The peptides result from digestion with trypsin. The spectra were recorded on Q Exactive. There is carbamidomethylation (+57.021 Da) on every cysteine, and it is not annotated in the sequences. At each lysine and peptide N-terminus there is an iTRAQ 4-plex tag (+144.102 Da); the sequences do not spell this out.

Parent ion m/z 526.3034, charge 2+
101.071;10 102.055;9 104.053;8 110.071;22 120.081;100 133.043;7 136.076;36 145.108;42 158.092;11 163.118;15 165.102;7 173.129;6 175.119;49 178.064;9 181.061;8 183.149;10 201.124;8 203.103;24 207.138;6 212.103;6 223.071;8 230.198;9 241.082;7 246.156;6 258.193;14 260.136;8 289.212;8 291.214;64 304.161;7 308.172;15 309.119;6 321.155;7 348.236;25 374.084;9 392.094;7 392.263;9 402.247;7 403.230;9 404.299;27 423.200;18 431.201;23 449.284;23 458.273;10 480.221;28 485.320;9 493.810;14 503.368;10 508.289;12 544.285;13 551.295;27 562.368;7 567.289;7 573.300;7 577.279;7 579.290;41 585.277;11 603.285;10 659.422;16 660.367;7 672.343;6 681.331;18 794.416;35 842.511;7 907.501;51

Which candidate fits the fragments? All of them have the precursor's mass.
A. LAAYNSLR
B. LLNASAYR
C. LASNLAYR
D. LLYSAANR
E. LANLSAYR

Chosen: B (LLNASAYR).

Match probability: 0.98
Ion assignments: 175.119 y1, 567.289 y5, 681.331 y6, 794.416 y7, 258.193 b1, 485.320 b3, 158.092 y1-17, 321.155 y2-17, 230.198 a1, 136.076 imm(Y), 145.108 whole tag